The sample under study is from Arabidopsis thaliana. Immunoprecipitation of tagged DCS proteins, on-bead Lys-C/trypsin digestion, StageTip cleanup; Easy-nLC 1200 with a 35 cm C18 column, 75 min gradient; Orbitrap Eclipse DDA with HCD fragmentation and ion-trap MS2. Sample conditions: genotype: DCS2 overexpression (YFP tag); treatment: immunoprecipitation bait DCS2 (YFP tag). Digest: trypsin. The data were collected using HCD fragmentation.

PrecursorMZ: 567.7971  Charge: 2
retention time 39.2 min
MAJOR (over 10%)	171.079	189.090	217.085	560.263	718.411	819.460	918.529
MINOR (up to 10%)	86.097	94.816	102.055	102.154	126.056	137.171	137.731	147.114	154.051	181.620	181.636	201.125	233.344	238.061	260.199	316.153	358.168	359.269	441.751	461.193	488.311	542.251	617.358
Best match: SEVTTEEVLK
Posterior probability: 99%
Molecular formula: C48H83N11O20
Calculated mass: 1133.5816 Da
Error: -1.7 ppm
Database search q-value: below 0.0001
Measured neutral mass: 1133.580 Da
Residues the ladder does not order: S1-E2
Ion assignments: imm L/I 86.097; imm E 102.055; y1 147.114; a2 189.090; VT internal 201.125; b2 217.085; y2 260.199; b3 316.153; EEV internal 358.168; y3 359.269; TTEE internal 461.193; y4 488.311; y5 617.358; y6 718.411; y7 819.460; y8 918.529